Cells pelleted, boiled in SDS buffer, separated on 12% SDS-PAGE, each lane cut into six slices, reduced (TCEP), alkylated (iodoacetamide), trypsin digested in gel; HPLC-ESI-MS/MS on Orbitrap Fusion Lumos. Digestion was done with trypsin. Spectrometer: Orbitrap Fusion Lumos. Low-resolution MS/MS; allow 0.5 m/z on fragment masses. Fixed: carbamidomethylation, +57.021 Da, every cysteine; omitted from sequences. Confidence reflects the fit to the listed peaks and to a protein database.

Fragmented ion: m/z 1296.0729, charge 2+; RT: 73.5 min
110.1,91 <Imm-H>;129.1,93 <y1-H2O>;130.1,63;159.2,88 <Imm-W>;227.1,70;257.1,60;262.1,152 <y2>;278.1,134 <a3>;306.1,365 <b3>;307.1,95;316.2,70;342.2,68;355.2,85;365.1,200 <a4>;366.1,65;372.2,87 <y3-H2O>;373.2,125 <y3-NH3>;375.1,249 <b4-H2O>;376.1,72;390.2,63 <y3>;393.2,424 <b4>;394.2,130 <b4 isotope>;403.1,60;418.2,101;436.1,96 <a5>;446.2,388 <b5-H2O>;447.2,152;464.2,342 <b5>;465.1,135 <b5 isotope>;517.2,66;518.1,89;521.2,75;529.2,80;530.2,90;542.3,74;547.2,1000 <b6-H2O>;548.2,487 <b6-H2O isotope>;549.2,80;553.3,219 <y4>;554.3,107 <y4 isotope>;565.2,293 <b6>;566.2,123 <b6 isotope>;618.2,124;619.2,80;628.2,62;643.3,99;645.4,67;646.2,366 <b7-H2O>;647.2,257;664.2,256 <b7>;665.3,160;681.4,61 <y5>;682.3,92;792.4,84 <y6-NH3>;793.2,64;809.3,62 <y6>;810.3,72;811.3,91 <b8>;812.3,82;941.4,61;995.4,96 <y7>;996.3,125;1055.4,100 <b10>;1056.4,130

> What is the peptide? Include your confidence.
(pyro)-QGHSATVFEDPELSDWQQYQDK
Est. probability: 99%
Alternatives: none found